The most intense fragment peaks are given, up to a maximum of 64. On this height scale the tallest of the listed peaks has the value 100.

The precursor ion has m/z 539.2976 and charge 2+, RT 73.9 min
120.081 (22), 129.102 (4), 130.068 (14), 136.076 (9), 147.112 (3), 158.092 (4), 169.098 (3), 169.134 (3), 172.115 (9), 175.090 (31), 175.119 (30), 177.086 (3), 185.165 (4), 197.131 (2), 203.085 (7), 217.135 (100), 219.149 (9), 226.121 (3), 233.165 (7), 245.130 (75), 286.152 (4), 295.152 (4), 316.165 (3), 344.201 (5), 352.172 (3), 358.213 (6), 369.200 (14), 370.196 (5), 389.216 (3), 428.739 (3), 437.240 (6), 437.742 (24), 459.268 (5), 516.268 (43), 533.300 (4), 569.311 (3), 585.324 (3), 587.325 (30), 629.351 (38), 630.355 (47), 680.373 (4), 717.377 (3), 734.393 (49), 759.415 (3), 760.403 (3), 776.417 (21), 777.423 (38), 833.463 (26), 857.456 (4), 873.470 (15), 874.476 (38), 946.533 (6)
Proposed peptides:
1) MLVFGAGVQR 0.99
Modified residues: none
Theoretical neutral mass: 1076.5801 Da
Error: +0.5 ppm
Share of listed intensity explained: 43%
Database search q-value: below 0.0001
Protein match: Cyanophycin synthetase (cphA2, Q1LQI6)
Precursor neutral mass: 1076.581 Da
Marked peaks: {"a2+": 217.135, "b2+": 245.130, "y7+": 734.393, "y6+": 587.325, "y1+": 175.119, "y8+": 833.463, "imm(F)": 120.081, "y4+": 459.268, "b3+": 344.201, "y2-NH3+": 286.152, "y1-NH3+": 158.092}

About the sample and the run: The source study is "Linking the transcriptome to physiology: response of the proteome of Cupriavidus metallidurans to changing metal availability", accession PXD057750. The sample was prepared from Cupriavidus metallidurans CH34. Sample details: medium: Tris-buffered mineral salt medium with sodium gluconate. Cleavage enzyme: trypsin. Spectra from Orbitrap Exploris 480, fragmentation method HCD.